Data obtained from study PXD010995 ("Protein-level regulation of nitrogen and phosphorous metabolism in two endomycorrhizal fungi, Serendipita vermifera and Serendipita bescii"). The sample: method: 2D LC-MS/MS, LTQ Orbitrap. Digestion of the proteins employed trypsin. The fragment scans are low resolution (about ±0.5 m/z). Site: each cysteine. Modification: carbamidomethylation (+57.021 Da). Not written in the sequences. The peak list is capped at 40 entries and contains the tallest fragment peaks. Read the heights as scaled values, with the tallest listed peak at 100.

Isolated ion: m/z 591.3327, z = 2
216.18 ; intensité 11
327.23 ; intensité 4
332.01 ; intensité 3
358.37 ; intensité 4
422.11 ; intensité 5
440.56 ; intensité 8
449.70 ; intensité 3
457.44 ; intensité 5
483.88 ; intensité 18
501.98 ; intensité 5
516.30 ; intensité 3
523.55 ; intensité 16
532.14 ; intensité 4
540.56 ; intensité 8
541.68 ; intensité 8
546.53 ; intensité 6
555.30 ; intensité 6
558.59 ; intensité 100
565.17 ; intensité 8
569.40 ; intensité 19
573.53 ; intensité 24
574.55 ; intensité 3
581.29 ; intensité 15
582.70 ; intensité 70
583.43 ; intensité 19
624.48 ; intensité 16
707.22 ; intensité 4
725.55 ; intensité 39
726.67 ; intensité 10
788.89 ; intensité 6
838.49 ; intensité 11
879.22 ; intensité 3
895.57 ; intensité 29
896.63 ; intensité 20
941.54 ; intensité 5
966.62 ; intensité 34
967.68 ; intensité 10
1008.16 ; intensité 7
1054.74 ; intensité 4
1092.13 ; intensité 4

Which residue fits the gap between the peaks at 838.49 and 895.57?
The interval measures 57.08 and matches glycine (G), residue mass 57.02.

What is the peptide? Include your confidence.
{"TNAGLTTFTKK": "99%"}

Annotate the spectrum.
- 216.18: b2+
- 327.23: b4-NH3+
- 358.37: y3-H2O+
- 457.44: b5+
- 483.88: y9++
- 523.55: y4+
- 582.70: parent-H2O++
- 624.48: y5+
- 725.55: y6+
- 726.67: y6+ 13C
- 838.49: y7+
- 895.57: y8+
- 896.63: y8+ 13C
- 966.62: y9+
- 967.68: y9+ 13C

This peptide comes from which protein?
Peptide hydrolase (M408DRAFT_333314, A0A0C3AR25), residues 314 to 324.